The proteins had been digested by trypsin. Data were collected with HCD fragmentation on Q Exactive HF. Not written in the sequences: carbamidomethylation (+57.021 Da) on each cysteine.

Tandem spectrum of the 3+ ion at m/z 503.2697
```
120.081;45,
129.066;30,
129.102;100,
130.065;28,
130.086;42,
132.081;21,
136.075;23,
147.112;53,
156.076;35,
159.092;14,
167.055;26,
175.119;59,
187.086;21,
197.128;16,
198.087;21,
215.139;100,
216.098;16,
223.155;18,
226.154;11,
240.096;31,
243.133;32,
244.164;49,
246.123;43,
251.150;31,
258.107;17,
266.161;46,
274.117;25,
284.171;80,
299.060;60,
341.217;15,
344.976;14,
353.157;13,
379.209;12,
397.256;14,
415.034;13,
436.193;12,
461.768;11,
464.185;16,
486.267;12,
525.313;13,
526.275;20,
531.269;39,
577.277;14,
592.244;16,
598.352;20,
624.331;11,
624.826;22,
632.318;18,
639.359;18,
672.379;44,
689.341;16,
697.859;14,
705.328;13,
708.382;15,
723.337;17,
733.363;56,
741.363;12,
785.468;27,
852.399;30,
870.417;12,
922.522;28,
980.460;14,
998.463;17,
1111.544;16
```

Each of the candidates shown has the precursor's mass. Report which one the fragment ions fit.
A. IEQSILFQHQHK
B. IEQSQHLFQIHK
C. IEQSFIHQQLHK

IEQSQHLFQIHK, option B.

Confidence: almost certain, 99%
Peak identities:
147.11 → y1
284.17 → y2
397.26 → y3
525.31 → y4
672.38 → y5
785.47 → y6
922.52 → y7
461.77 → y7(2+)
697.86 → y11(2+)
243.13 → b2
723.34 → b6
1111.54 → b9
129.10 → y1-18
130.09 → y1-17
266.16 → y2-18
624.33 → y10-18(2+)
624.83 → y10-17(2+)
689.34 → y11-17(2+)
705.33 → b6-18
215.14 → a2
353.16 → internal SQH
379.21 → internal QHL
526.28 → internal QHLF
120.08 → F immonium